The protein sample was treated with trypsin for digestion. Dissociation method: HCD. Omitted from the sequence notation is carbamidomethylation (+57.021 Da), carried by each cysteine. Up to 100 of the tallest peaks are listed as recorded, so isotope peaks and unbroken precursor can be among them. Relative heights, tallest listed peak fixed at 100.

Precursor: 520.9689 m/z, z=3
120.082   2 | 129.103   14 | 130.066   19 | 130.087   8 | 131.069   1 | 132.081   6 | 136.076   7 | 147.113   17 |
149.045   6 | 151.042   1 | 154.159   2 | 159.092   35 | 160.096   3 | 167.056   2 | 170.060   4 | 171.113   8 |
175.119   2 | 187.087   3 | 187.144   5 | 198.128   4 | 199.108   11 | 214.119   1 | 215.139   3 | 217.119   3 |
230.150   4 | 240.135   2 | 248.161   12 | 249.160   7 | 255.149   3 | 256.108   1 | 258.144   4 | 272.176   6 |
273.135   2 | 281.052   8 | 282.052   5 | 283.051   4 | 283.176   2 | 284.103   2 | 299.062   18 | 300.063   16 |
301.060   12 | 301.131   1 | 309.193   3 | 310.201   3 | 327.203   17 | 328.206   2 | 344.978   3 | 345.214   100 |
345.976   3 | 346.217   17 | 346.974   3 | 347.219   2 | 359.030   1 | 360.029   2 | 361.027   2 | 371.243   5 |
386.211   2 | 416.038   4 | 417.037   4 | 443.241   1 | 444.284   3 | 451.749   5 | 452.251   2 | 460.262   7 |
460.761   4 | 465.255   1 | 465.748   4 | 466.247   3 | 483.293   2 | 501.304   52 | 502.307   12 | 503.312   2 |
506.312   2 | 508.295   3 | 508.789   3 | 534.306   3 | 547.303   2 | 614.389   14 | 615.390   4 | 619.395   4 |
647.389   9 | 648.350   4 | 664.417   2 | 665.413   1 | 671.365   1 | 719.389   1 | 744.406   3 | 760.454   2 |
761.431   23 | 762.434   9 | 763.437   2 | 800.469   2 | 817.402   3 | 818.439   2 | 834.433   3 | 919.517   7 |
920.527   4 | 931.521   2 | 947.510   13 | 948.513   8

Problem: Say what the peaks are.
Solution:
147.113  y1
248.161  y2
345.214  y3
444.284  y4
501.304  y5
614.389  y6
800.469  y7
215.139  b2
371.243  b3
534.306  b4
647.389  b5
761.431  b6
947.510  b7
129.103  y1-H2O
130.087  y1-NH3
230.150  y2-H2O
327.203  y3-H2O
483.293  y5-H2O
744.406  b6-NH3
465.255  b7-H2O^2+
465.748  b7-NH3^2+
187.144  a2
506.312  a4
619.395  a5
919.517  a7
171.113  internal-IG
199.108  internal-PT
273.135  internal-NW-CO
301.131  internal-NW
547.303  internal-RYLN
136.076  immonium Y
159.092  immonium W
160.096  immonium W 13C
328.206  y3-H2O 13C
346.217  y3 13C
347.219  y3 13C2
466.247  b7-NH3^2+ 13C
502.307  y5 13C
503.312  y5 13C2
615.390  y6 13C
762.434  b6 13C
763.437  b6 13C2
920.527  a7 13C
948.513  b7 13C

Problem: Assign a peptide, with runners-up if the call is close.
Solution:
1. LTRYLNWIGVPTK - 99%

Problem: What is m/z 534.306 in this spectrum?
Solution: You are looking at b4 at m/z 534.306, which corresponds to the first 4 residues (LTRY), charge 1+.

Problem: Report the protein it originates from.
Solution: 6-phosphofructo-2-kinase/fructose-2,6-bisphosphatase 2 (PFKFB2, O60825), residues 58 to 70; the same sequence is also encoded elsewhere (other genes: 1).

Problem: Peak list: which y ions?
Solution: y1, y2, y3, y4, y5, y6 and y7.

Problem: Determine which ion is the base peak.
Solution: Identity of m/z 345.214: y3 - the last 3 residues (PTK), charge 1+.